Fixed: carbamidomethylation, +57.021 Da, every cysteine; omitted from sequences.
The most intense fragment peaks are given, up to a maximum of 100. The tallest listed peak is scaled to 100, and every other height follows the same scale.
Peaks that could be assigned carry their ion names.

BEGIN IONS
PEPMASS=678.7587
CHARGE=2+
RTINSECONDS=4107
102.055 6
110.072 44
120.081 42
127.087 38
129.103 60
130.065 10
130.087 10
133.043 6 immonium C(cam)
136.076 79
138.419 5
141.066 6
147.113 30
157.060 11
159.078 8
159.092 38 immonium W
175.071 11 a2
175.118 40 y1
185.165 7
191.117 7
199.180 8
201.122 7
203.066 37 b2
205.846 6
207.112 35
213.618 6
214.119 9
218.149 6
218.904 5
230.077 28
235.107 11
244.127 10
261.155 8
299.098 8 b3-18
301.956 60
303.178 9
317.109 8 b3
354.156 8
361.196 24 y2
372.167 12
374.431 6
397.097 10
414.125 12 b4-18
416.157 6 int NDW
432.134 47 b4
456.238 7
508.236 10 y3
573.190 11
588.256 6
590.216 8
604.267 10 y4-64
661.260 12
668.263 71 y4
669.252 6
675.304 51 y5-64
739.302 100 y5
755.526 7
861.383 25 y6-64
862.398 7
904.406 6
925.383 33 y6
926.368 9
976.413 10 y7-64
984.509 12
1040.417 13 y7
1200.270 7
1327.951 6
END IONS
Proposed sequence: SDNDWACM[+15.9949]WR
Estimated probability: 99%
Modified residues: oxidation on M8 | Error: +0.4 ppm | Matched intensity: 44% | Cleavages seen: 8 of 9 | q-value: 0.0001 | Neutral mass: 1355.503 Da | Order not fixed by the main ion series: S1-D2

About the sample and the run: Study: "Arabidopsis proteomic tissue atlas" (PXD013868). The sample was taken from Arabidopsis thaliana. Experimental condition: strain: Columbia-0; genotype: wild type. Cleavage enzyme: trypsin. MS/MS on Q Exactive HF, fragmentation by HCD.